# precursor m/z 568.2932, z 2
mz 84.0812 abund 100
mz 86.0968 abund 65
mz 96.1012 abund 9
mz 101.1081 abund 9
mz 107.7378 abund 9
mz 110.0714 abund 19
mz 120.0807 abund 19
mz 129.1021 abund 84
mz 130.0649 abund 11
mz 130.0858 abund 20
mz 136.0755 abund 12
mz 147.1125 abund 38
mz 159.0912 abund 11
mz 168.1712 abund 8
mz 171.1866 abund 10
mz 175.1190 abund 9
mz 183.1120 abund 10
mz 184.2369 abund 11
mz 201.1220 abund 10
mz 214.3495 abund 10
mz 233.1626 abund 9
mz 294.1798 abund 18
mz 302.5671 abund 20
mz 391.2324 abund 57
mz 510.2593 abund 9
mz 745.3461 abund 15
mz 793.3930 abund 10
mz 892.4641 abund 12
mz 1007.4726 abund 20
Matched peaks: 84.0812 imm(K-NH3) | 101.1081 a1 | 120.0807 imm(F) | 129.1021 y1-H2O | 130.0858 y1-NH3 | 147.1125 y1 | 159.0912 imm(W) | 294.1798 y2 | 391.2324 y3 | 745.3461 b6 | 793.3930 y6 | 892.4641 y7 | 1007.4726 y8
Best candidate: KDVESWPFK (confidence 99%)
Modified residues: none
Calculated monoisotopic mass: 1134.5710 Da
Error: +0.8 ppm
Protein: Endoplasmic reticulum chaperone BIP (ASPBRDRAFT_42852, A0A1L9UIM5)

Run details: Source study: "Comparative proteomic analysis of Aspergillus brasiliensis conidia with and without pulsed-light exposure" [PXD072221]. The sample was taken from Aspergillus brasiliensis CBS 101740. Conditions of this sample: strain: CBS 101740; material: conidia; treatment: pulsed light; dose: 1.24 J/cm2. For digestion, trypsin was used. Spectra were acquired on Q Exactive HF.